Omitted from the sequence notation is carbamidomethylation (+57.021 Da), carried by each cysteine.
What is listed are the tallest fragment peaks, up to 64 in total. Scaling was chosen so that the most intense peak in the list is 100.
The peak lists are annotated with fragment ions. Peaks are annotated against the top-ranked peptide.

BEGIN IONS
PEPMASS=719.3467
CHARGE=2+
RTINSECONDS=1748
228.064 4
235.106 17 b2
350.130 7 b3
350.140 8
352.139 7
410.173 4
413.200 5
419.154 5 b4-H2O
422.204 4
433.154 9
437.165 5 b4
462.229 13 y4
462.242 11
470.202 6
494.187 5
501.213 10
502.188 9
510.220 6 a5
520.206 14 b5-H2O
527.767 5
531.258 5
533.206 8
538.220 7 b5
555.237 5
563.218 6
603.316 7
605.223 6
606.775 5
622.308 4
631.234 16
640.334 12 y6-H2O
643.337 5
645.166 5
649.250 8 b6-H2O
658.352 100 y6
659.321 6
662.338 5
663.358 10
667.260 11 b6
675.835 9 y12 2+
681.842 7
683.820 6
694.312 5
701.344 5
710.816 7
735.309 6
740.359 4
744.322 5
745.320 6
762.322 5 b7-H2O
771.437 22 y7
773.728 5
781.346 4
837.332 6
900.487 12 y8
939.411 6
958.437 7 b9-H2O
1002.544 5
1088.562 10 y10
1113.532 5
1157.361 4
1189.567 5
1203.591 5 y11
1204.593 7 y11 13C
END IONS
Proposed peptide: SFDSTELPVNSNK
Posterior probability: 99%
Modifications: none; Calculated monoisotopic mass: 1436.6783 Da; Mass error: +0.4 ppm; Matched intensity: 51%; Backbone bonds with an ion: 8 of 12; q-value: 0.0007; From protein: Glutamine synthetase (glnA, A0A0H3C9D7); Protein positions: 152-164; Measured neutral mass: 1436.679 Da; Specificity: one end was not made by the enzyme

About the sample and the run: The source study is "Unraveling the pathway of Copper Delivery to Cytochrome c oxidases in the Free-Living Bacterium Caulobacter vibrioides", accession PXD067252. Sample species: Caulobacter vibrioides NA1000. Sample details: strain: NA1000; material: whole cells. Enzyme used for proteolysis: trypsin. Data acquired on timsTOF Pro.